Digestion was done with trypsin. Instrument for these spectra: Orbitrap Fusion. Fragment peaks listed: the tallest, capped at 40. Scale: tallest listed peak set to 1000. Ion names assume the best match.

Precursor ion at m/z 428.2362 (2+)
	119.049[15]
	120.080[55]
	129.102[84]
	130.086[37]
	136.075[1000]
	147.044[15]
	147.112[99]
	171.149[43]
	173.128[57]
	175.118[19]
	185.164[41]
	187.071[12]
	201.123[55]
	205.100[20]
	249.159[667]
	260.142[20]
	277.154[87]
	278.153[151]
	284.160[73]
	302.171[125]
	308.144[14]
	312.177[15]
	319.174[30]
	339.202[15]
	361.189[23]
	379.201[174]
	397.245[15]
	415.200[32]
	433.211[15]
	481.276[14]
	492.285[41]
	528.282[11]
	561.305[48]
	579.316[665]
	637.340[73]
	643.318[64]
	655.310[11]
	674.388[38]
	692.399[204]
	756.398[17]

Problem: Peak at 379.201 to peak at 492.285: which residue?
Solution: Gap of 113.084 observed, consistent with residue mass 113.084 for leucine or isoleucine (L/I).

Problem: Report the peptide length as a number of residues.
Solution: 7 residues in total.

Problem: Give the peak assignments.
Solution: y1 +K 147.112, y2 +M 278.153, y3 +T 379.201, y4 +L 492.285, y5 +S 579.316, y6 +L 692.399, b2 +YL 277.154, y1-H2O 129.102, y1-NH3 130.086, y2-H2O 260.142, y3-H2O 361.189, y5-H2O 561.305, y6-H2O 674.388, a2 249.159, LS-CO internal 173.128, LS internal 201.123, SLT-H2O internal 284.160, SLT internal 302.171, SLTM internal 433.211, imm Y 136.075

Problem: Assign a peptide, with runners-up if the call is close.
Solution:
1. YLSLTMK 99%

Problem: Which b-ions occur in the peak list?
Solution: b2.

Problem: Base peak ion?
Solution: Peak at m/z 136.075, assigned imm Y: the immonium ion of tyrosine.

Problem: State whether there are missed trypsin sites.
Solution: None present.